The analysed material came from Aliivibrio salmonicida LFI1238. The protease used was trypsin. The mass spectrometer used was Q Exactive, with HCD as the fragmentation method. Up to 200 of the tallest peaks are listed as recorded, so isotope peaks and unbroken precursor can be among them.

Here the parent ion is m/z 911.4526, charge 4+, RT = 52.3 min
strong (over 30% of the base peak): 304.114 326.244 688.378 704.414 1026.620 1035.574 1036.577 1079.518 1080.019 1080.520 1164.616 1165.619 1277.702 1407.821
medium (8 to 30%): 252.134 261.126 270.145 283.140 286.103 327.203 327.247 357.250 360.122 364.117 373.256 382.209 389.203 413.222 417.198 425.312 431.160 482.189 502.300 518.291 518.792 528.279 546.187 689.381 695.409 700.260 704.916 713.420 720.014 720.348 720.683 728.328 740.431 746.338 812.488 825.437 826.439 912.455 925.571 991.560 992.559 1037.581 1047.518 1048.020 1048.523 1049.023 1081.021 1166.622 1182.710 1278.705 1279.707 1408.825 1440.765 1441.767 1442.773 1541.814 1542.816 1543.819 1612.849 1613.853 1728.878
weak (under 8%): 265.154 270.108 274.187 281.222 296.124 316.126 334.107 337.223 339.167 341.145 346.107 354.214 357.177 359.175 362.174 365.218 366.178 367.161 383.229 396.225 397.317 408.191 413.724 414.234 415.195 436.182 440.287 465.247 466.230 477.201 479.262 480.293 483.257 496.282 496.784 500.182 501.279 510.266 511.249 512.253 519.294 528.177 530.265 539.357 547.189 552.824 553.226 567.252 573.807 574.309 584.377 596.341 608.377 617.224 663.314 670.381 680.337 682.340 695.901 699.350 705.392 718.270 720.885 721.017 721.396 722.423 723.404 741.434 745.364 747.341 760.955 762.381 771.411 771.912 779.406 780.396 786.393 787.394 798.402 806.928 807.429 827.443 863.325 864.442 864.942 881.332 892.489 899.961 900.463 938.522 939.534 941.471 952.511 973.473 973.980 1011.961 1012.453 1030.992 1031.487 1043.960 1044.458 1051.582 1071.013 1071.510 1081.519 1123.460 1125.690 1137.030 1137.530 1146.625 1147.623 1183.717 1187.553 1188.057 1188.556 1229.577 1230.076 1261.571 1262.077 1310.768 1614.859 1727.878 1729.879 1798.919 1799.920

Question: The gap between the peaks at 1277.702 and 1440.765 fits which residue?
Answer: The gap amounts to 163.063; the matching residue is tyrosine (Y) at residue mass 163.063.

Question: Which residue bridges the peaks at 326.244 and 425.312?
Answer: Gap 99.068: valine (V), residue mass 99.068.

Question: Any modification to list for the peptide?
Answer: Yes, it has oxidation on M12 and oxidation on M17.

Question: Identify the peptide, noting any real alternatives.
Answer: VILVNSNPATIM(+15.99)TDPDM(+15.99)ADATYIEPIHWEVVR (very high)

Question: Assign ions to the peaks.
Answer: 1035.574 -> y8 | 1036.577 -> y8 iso1 | 1164.616 -> y9 | 326.244 -> b3 | 1080.019 -> y18^2+ iso1 | 1165.619 -> y9 iso1 | 1277.702 -> y10 | 1080.520 -> y18^2+ iso2 | 1079.518 -> y18^2+ | 688.378 -> y5 | 1440.765 -> y11 | 825.437 -> y6 | 1278.705 -> y10 iso1 | 1441.767 -> y11 iso1 | 546.187 -> int. PDM(+15.99)AD | 1048.020 -> y18-CH4SO^2+ iso1 | 1541.814 -> y12 | 1037.581 -> y8 iso2 | 518.291 -> y8^2+ | 360.122 -> int. PDM(+15.99) | 252.134 -> int. PAT-H2O | 1542.816 -> y12 iso1 | 720.348 -> y18^3+ iso1 | 1047.518 -> y18-CH4SO^2+ | 1081.021 -> y18^2+ iso3 | 1612.849 -> y13 | 1166.622 -> y9 iso2 | 502.300 -> y4 | 1048.523 -> y18-CH4SO^2+ iso2 | 364.117 -> int. M(+15.99)TD | 1613.853 -> y13 iso1 | 740.431 -> b7 | 991.560 -> b10-H2O | 826.439 -> y6 iso1 | 413.222 -> y6^2+ | 689.381 -> y5 iso1 | 270.145 -> int. PAT | 720.014 -> y18^3+ | 720.683 -> y18^3+ iso2 | 283.140 -> int. NPA | 373.256 -> y3 | 1279.707 -> y10 iso2 | 327.203 -> int. LVN | 1442.773 -> y11 iso2 | 425.312 -> b4 | 261.126 -> int. IM(+15.99) | 327.247 -> b3 iso1 | 431.160 -> int. PDM(+15.99)A | 518.792 -> y8^2+ iso1 | 992.559 -> b10-H2O iso1 | 1049.023 -> y18-CH4SO^2+ iso3 | 1728.878 -> y14 iso1 | 1543.819 -> y12 iso2 | 1727.878 -> y14 | 1188.057 -> y20^2+ iso1 | 1614.859 -> y13 iso2 | 573.807 -> y9-H2O^2+ | 316.126 -> int. NSN | 807.429 -> y6-H2O | 362.174 -> int. TIM(+15.99) | 397.317 -> a4 | 477.201 -> int. IM(+15.99)TD | 1188.556 -> y20^2+ iso2 | 547.189 -> int. PDM(+15.99)AD iso1 | 973.980 -> y16^2+ iso1 | 741.434 -> b7 iso1 | 723.404 -> b7-NH3 | 1137.530 -> y19^2+ iso1 | 346.107 -> int. M(+15.99)TD-H2O | 415.195 -> int. WEV | 900.463 -> y15^2+ iso1 | 617.224 -> int. PDM(+15.99)ADA | 973.473 -> y16^2+ | 574.309 -> y9-H2O^2+ iso1 | 771.411 -> y12^2+ | 530.265 -> int. PATIM(+15.99) | 413.724 -> y6^2+ iso1 | 1187.553 -> y20^2+ | 539.357 -> b5 | 274.187 -> y2 | 864.942 -> y14^2+ iso1 | 1071.013 -> y18-NH3^2+ | 1071.510 -> y18-NH3^2+ iso1 | 1798.919 -> y15 | 864.442 -> y14^2+ | 1799.920 -> y15 iso1 | 1729.879 -> y14 iso2 | 519.294 -> y8^2+ iso2 | 806.928 -> y13^2+ | 771.912 -> y12^2+ iso1 | 1137.030 -> y19^2+ | 720.885 -> y11^2+ | 938.522 -> y7 | 721.017 -> y18^3+ iso3 | 334.107 -> int. DM(+15.99)A | 899.961 -> y15^2+ | 1030.992 -> y17^2+ | 722.423 -> b7-H2O | 383.229 -> int. PATI | 608.377 -> b6-H2O | 827.443 -> y6 iso2 | 440.287 -> int. ILVN | 414.234 -> int. LVNS | 1031.487 -> y17^2+ iso1

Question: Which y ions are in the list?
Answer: y2, y3, y4, y5, y6, y7, y8, y9, y10, y11, y12, y13, y14, y15, y16, y17, y18, y19 and y20.

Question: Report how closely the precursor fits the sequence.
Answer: theoretical_mz=911.4509; error=+1.8 ppm.

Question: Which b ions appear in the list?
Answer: b3, b4, b5 and b7.